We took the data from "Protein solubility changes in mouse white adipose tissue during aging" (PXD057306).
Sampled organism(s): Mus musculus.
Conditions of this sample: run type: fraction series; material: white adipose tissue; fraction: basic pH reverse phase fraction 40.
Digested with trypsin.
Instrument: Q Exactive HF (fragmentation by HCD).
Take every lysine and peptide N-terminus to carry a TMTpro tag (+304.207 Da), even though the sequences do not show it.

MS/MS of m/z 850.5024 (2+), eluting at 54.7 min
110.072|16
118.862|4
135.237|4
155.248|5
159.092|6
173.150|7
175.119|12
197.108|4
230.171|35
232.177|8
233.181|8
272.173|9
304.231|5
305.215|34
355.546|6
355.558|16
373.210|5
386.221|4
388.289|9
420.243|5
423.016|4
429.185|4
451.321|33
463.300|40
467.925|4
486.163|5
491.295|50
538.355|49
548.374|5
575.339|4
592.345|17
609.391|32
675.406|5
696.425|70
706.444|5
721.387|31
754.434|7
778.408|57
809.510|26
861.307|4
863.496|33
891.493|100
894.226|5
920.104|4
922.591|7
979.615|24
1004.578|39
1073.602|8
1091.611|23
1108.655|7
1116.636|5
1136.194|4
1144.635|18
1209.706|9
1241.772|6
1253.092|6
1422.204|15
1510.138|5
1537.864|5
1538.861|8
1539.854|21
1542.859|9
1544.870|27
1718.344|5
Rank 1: WTEGLISASK (0.99)
PTMs: only the fixed ones
Molecular formula: C65[13C]14H128N14[15N]4O22
Calculated monoisotopic mass: 1698.9802 Da
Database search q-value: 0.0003
Residues whose order the peaks leave open: none
Peak assignments: 159.092 is imm. W, 305.215 is intact tag, 451.321 is y1, 463.300 is a1, 491.295 is b1, 538.355 is y2, 592.345 is b2, 609.391 is y3, 696.425 is y4, 721.387 is b3, 778.408 is b4, 809.510 is y5, 863.496 is a5, 891.493 is b5, 922.591 is y6, 979.615 is y7, 1004.578 is b6, 1073.602 is b7-H2O, 1091.611 is b7, 1108.655 is y8, 1144.635 is b8-H2O, 1209.706 is y9